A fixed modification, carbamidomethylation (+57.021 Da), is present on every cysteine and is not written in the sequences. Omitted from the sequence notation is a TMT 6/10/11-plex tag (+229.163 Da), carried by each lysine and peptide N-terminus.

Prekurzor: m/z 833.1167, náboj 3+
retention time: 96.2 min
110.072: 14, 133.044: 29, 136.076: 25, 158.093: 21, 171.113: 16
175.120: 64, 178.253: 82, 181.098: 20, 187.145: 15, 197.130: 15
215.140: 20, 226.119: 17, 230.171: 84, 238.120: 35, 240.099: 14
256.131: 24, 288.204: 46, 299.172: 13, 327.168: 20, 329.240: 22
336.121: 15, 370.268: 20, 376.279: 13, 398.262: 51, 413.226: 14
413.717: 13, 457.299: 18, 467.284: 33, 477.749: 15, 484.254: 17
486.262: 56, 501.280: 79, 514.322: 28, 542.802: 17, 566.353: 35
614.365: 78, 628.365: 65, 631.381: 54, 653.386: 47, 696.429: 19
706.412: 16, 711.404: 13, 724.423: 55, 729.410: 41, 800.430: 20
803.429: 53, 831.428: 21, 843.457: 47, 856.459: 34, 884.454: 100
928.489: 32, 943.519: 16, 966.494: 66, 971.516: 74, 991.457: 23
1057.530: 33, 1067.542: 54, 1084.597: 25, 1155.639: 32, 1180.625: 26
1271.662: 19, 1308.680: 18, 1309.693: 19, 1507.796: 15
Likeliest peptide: VGAGNTNQIAATLEQADIPAGTR
Match confidence: secure, 99%
Modified residues: only the fixed ones
Chemical formula: C102[13C]4H178N31[15N]O37
Precursor mass error: +5.9 ppm
Matched intensity: 41%
Bonds covered: 16 of 22
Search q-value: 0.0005
Fragment matches: y1 +R (175.12), y5 (501.28), y6 +I (614.37), y8 +AD (800.43), y9 +Q (928.49), y10 +E (1057.53), y12 +TL (1271.66), b1 +V (329.24), b3 +GA (457.30), b4 +G (514.32), b5 +N (628.37), b6 +T (729.41), b7 +N (843.46), b8 +Q (971.52), b9 +I (1084.60), b10 +A (1155.64), y1-NH3 (158.09), y5-NH3 (484.25), y6-NH3^2 (299.17), b6-H2O (711.40), a8 (943.52), PAG internal (226.12), PAGT internal (327.17), tag ion (230.17)

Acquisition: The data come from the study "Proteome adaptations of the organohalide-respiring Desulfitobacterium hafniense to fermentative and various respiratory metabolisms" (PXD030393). The origin of the sample is Desulfitobacterium hafniense DCB-2. Sample conditions: strain: DCB-2; material: cells; extract: OFF-Gel peptide fraction; fraction: 02. The protease here was trypsin. The instrument in this experiment was Orbitrap Fusion Lumos; ions were fragmented by HCD.